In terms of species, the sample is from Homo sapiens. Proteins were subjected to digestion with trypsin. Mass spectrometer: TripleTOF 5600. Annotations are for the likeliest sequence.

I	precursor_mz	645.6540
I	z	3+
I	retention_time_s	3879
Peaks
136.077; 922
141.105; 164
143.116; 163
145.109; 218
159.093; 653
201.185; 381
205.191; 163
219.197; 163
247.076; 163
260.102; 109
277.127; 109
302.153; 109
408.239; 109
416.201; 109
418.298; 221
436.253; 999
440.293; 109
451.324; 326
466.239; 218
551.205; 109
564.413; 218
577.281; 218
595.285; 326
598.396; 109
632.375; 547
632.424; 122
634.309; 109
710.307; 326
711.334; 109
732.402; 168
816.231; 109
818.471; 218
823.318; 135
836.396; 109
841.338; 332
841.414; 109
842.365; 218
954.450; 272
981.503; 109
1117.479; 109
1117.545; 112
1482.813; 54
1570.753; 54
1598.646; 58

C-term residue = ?
Arginine (R).

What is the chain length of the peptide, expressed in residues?
Its length is 13 residues.

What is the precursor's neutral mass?
With 1.00728 as the proton mass, (m/z − 1.00728) × 3 = 1933.940 Da.

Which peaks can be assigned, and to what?
immonium Y (136.077) | immonium W (159.093) | internal-MD (247.076) | b1+ (436.253) | y4+ (466.239) | y5-H2O+ (577.281) | y5+ (595.285) | b3+ (632.375) | y6+ (710.307) | y7+ (841.338) | y8+ (954.450) | b5+ (981.503) | y9+ (1117.479)

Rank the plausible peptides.
[iTRAQ8plex]-MPVWYIMDEFGSR (prob. 0.99)

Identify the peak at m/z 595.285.
At m/z 595.285: y5+, corresponding to the last 5 residues (EFGSR), charge 1+.

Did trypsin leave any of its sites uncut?
Count: 0.

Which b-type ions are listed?
b1, b3 and b5.